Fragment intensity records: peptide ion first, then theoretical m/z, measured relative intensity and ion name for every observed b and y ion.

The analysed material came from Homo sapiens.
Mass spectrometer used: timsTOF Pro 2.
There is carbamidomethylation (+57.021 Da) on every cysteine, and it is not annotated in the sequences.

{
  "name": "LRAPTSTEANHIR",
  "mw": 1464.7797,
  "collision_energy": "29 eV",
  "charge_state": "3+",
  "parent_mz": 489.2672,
  "mass": [270.192, 288.203, 305.675, 341.230, 425.262, 428.730, 514.760, 539.305, 539.330, 610.342, 626.362, 727.410, 739.385, 840.432, 927.464, 1028.512],
  "intensity": [45, 55, 100, 53, 67, 49, 36, 35, 32, 74, 33, 35, 60, 26, 29, 27],
  "annotation": ["b2", "y2", "y5²⁺", "b3", "y3", "b8²⁺", "y9²⁺", "y4", "b5", "y5", "b6", "b7", "y6", "y7", "y8", "y9"]
}

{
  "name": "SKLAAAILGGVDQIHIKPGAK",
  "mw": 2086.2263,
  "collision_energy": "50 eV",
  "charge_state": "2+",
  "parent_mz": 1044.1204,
  "mass": [275.171, 372.224, 400.255, 471.293, 500.319, 542.330, 613.403, 655.414, 750.462, 768.498, 825.519, 863.546, 991.605, 1096.636, 1106.632, 1205.700, 1224.695, 1262.722, 1319.743, 1337.779, 1432.827, 1474.838, 1545.911, 1587.922, 1616.948, 1687.985],
  "intensity": [22, 84, 29, 24, 43, 63, 27, 22, 43, 43, 22, 45, 24, 49, 43, 65, 65, 55, 41, 45, 22, 20, 59, 86, 20, 100],
  "annotation": ["y3", "y4", "b4", "b5", "y5", "b6", "y6", "b7", "y7", "b8", "b9", "y8", "y9", "b12", "y10", "y11", "b13", "y12", "y13", "b14", "y14", "b15", "y15", "b16", "y16", "y17"]
}

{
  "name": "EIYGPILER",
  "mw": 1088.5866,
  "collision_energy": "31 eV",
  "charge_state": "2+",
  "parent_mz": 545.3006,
  "mass": [304.162, 417.246, 530.330, 627.382, 684.404, 847.467, 960.551],
  "intensity": [74, 34, 71, 96, 100, 74, 47],
  "annotation": ["y2", "y3", "y4", "y5", "y6", "y7", "y8"]
}

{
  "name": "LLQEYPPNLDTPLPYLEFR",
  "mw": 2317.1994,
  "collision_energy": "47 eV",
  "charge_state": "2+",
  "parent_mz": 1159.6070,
  "mass": [227.175, 322.187, 355.234, 484.277, 564.314, 647.340, 727.377, 744.393, 824.430, 955.488, 1034.567, 1068.572, 1135.615, 1250.642, 1284.647, 1363.726, 1574.821, 1671.874],
  "intensity": [39, 61, 100, 16, 34, 75, 72, 15, 46, 57, 16, 18, 15, 63, 16, 16, 15, 76],
  "annotation": ["b2", "y2", "b3", "b4", "y4", "b5", "y5", "b6", "y6", "b8", "y8", "b9", "y9", "y10", "b11", "y11", "y13", "y14"]
}

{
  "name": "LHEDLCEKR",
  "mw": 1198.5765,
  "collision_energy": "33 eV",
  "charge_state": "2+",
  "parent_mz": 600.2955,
  "mass": [251.150, 303.214, 380.193, 495.220, 592.287, 608.304, 705.371, 768.334, 820.398, 949.441, 1086.500],
  "intensity": [66, 21, 18, 63, 63, 9, 53, 20, 20, 100, 38],
  "annotation": ["b2", "y2", "b3", "b4", "y4", "b5", "y5", "b6", "y6", "y7", "y8"]
}